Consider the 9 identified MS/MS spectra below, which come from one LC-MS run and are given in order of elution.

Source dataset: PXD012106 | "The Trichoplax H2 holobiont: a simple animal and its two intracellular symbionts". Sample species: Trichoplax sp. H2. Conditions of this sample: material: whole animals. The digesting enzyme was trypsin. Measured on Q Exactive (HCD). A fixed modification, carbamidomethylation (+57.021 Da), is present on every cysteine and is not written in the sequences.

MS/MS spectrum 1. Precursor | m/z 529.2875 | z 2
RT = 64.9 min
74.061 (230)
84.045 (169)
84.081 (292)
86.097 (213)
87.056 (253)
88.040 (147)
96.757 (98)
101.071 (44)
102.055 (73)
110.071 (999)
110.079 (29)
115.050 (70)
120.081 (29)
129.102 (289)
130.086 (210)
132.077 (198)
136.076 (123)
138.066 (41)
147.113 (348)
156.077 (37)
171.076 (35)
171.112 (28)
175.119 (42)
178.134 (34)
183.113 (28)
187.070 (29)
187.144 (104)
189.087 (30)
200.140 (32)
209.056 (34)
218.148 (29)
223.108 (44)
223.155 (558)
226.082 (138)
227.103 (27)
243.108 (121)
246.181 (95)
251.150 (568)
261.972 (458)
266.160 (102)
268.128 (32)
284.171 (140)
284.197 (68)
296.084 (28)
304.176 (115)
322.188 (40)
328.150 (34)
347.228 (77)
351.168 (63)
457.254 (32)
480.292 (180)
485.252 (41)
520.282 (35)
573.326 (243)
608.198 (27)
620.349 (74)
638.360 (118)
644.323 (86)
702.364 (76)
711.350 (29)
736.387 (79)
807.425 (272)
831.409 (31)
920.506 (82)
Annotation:
y1: 147.11
y2: 246.18
y3: 347.23
y5: 573.33
y6: 736.39
y7: 807.43
y8: 920.51
b2: 251.15
b3: 322.19
b4: 485.25
b6: 711.35
y1-H2O: 129.10
y1-NH3: 130.09
b3-H2O: 304.18
a2: 223.16
a4: 457.25
precursor-H2O++: 520.28
int PE: 227.10
int PET: 328.15
imm(T): 74.06
imm(E-H2O): 84.05
imm(K-NH3): 84.08
imm(L/I): 86.10
imm(E): 102.06
imm(H): 110.07
imm(Y): 136.08
Match: HLAYPETVK
Reliability: 99%
Molecular formula: C49H76N12O14 | Theoretical neutral mass: 1056.5604 Da | Explained intensity: 63% | Bonds covered: 7 of 8 | Source protein: tRNA-binding domain-containing protein (TRIADDRAFT_56472, B3RY85) | Residues the ladder does not order: P5-E6

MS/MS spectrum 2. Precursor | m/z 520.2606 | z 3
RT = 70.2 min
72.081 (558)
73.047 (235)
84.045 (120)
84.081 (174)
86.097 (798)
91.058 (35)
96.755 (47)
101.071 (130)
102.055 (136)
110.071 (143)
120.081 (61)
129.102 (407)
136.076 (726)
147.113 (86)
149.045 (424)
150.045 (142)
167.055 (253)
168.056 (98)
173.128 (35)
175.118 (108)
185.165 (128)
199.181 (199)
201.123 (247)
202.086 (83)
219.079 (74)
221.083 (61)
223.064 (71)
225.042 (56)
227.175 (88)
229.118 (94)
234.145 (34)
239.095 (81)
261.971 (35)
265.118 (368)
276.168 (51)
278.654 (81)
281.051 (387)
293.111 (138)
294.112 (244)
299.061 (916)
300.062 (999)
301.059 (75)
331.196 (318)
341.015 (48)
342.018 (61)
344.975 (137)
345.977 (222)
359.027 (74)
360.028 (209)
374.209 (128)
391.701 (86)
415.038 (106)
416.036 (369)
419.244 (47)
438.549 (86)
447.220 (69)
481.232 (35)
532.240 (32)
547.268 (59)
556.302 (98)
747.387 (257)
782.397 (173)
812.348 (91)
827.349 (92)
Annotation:
y1: 175.12
y3: 419.24
y4: 556.30
y4++: 278.65
y6: 782.40
y6++: 391.70
b2: 229.12
y7-H2O++: 447.22
a2: 201.12
imm(V): 72.08
imm(E-H2O): 84.05
imm(K-NH3): 84.08
imm(L/I): 86.10
imm(Q): 101.07
imm(E): 102.06
imm(H): 110.07
imm(Y): 136.08
Match: VEQYKEPEHMLR
Reliability: 90%
Molecular formula: C68H107N19O21S | Theoretical neutral mass: 1557.7610 Da | Explained intensity: 32% | Bonds covered: 5 of 11 | Source protein: HP domain-containing protein (TRIADDRAFT_54421, B3RRZ6) | Residues the ladder does not order: V1-E2, Q3-E6, P7-E8, M10-L11

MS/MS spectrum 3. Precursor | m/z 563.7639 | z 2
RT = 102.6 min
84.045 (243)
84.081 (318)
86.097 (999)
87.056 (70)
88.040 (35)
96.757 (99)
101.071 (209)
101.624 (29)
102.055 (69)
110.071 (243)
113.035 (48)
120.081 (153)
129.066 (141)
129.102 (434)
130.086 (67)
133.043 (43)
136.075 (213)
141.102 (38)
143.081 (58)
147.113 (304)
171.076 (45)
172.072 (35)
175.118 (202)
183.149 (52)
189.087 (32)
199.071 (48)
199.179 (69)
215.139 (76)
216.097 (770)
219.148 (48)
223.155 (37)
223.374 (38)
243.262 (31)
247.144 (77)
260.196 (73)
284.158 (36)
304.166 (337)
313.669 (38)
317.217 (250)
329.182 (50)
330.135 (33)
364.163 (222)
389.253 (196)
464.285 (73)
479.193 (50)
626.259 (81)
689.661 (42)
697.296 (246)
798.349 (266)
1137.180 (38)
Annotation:
y1: 147.11
y3: 364.16
y4: 479.19
y5: 626.26
y6: 697.30
y7: 798.35
b2: 216.10
b3: 329.18
y1-H2O: 129.10
y1-NH3: 130.09
b2-NH3: 199.07
int IT: 215.14
imm(K-NH3): 84.08
imm(L/I): 86.10
imm(N): 87.06
imm(D): 88.04
imm(F): 120.08
imm(C(cam)): 133.04
Match: TNITAFDCGK
Reliability: 99%
Molecular formula: C47H75N13O17S | Theoretical neutral mass: 1125.5125 Da | Explained intensity: 57% | Bonds covered: 7 of 9 | Source protein: MOSC domain-containing protein (TRIADDRAFT_24819, B3RWG5) | Residues the ladder does not order: T1-N2, C8-G9

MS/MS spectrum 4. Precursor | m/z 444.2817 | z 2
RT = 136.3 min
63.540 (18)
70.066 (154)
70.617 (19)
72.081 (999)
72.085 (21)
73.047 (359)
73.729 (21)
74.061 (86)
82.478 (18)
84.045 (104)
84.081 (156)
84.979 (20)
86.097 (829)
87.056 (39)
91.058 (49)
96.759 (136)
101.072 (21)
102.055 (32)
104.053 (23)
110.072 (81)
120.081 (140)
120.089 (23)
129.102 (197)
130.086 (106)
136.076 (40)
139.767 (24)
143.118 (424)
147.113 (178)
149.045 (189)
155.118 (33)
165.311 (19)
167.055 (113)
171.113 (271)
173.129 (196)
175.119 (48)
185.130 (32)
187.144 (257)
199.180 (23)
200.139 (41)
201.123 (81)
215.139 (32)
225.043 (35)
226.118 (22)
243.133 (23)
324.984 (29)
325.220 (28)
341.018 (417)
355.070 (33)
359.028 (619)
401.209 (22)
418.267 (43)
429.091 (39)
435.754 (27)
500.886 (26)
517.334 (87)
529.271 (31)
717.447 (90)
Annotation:
y1: 147.11
y4: 418.27
y5: 517.33
y7: 717.45
b2: 171.11
y1-H2O: 129.10
y1-NH3: 130.09
y2-H2O: 200.14
y2-NH3: 201.12
a2: 143.12
int LA: 185.13
imm(V): 72.08
imm(K-NH3): 84.08
imm(L/I): 86.10
Match: VASIVSLAK
Reliability: 95%
Molecular formula: C40H74N10O12 | Theoretical neutral mass: 886.5488 Da | Explained intensity: 49% | Bonds covered: 4 of 8 | Source protein: Succinate--CoA ligase [ADP-forming] subunit beta, mitochondrial (TRIADDRAFT_25488, B3RWF5) | Residues the ladder does not order: V1-A2, S3-I4, S6-A8

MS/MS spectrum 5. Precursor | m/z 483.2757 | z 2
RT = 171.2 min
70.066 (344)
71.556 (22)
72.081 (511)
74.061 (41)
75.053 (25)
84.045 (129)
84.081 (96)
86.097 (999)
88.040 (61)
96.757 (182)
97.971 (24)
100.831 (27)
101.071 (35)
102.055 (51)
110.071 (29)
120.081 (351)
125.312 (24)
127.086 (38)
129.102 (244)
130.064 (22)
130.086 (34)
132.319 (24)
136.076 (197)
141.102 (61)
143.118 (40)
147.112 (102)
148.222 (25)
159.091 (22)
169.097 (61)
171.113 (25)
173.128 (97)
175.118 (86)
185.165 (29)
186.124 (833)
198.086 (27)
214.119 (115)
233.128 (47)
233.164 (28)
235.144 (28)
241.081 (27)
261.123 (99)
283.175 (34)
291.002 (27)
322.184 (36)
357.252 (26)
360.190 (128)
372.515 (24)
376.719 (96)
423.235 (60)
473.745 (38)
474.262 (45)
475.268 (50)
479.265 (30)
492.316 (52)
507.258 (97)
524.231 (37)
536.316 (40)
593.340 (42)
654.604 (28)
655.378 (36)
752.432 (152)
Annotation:
y1: 147.11
y4: 492.32
y5: 655.38
y6: 752.43
y6++: 376.72
b2: 214.12
y1-H2O: 129.10
y1-NH3: 130.09
a2: 186.12
a3: 283.18
int PY-CO: 233.13
int PY: 261.12
int VPY: 360.19
int PYVF: 507.26
imm(P): 70.07
imm(V): 72.08
imm(K-NH3): 84.08
imm(F): 120.08
imm(Y): 136.08
Match: NVPYVFVK
Reliability: 90%
Molecular formula: C48H72N10O11 | Theoretical neutral mass: 964.5382 Da | Explained intensity: 56% | Bonds covered: 4 of 7 | Source protein: Hoip-prov protein (TRIADDRAFT_51156, B3SCL5) | Residues the ladder does not order: N1-V2, V5-V7

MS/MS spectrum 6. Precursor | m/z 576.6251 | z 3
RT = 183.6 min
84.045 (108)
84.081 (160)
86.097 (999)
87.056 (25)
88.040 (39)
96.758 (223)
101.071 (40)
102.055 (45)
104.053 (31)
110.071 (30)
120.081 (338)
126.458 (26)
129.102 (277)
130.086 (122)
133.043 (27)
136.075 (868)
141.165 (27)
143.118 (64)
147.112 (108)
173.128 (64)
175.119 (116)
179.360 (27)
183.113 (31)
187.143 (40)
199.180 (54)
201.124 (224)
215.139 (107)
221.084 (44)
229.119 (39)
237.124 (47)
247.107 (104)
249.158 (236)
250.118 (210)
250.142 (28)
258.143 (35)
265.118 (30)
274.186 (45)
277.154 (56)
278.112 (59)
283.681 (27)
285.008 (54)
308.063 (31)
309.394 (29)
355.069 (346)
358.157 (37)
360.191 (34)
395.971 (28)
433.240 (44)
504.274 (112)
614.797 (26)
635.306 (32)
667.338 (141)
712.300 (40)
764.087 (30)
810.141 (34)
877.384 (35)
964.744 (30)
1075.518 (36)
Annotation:
y1: 147.11
y4: 433.24
y6: 667.34
b2: 278.11
b4: 504.27
y1-H2O: 129.10
y1-NH3: 130.09
y2-NH3: 258.14
a1: 87.06
a2: 250.12
int LD-CO: 201.12
int LD: 229.12
int YI-CO: 249.16
int YI: 277.15
imm(Q-NH3): 84.05
imm(K-NH3): 84.08
imm(L/I): 86.10
imm(D): 88.04
imm(Q): 101.07
imm(Y): 136.08
Match: NYILDQTNVYASAQK
Reliability: 90%
Molecular formula: C76H118N20O26 | Theoretical neutral mass: 1726.8526 Da | Explained intensity: 62% | Bonds covered: 5 of 14 | Source protein: B30.2/SPRY domain-containing protein (TRIADDRAFT_61890, B3SC93) | Residues the ladder does not order: N1-Y2, D5-V9, Y10-A11, S12-Q14

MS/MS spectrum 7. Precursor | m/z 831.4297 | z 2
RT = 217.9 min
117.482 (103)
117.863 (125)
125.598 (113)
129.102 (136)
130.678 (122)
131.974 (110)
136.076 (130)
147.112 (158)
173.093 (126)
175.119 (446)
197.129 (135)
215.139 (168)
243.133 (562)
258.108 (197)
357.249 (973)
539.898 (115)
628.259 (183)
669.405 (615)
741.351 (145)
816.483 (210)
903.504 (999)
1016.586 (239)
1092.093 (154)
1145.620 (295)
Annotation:
y1: 175.12
y6: 669.41
y7: 816.48
y8: 903.50
y9: 1016.59
y10: 1145.62
b6-H2O: 628.26
b7-H2O: 741.35
int PV: 197.13
int EI-CO: 215.14
int EI: 243.13
int QE: 258.11
Match: EGTTQEISFGPVLQR
Reliability: 90%
Molecular formula: C72H116N20O25 | Theoretical neutral mass: 1660.8420 Da | Explained intensity: 64% | Bonds covered: 6 of 14 | Source protein: SSD domain-containing protein (TRIADDRAFT_28666, B3S409) | Residues the ladder does not order: E1-Q5, G10-Q14

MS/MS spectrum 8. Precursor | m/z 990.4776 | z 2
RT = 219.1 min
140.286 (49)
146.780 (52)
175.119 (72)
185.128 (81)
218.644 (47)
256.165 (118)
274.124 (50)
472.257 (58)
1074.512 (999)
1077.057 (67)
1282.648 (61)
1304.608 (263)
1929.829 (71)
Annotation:
y1: 175.12
y11: 1074.51
y13: 1304.61
b2: 185.13
b3: 256.17
Match: IAAFCLTEPSAGSDANSIR
Reliability: 90%
Molecular formula: C83H134N24O30S | Theoretical neutral mass: 1978.9418 Da | Explained intensity: 77% | Bonds covered: 5 of 18 | Residues the ladder does not order: I1-A2, F4-L6, T7-E8, P9-I18

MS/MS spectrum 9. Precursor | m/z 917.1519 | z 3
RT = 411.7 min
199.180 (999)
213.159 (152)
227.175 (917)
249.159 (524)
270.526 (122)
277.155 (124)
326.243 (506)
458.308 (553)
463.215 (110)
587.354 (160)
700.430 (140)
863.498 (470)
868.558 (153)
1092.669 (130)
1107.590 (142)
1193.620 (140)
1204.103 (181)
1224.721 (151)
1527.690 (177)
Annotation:
y4: 458.31
y5: 587.35
y6: 700.43
y7: 863.50
y10: 1193.62
b2: 227.18
b3: 326.24
y21-NH3++: 1204.10
a2: 199.18
int LV: 213.16
int YL-CO: 249.16
int YL: 277.16
int YLEG: 463.22
Match: LLVLDEADKLLSMDSNEYLEGLIR
Reliability: 90%
Molecular formula: C121H201N29O41S | Theoretical neutral mass: 2748.4255 Da | Explained intensity: 85% | Bonds covered: 7 of 23 | Source protein: RNA helicase (TRIADDRAFT_51339, B3RIJ4) | Residues the ladder does not order: L4-D14, S15-E17, G21-R24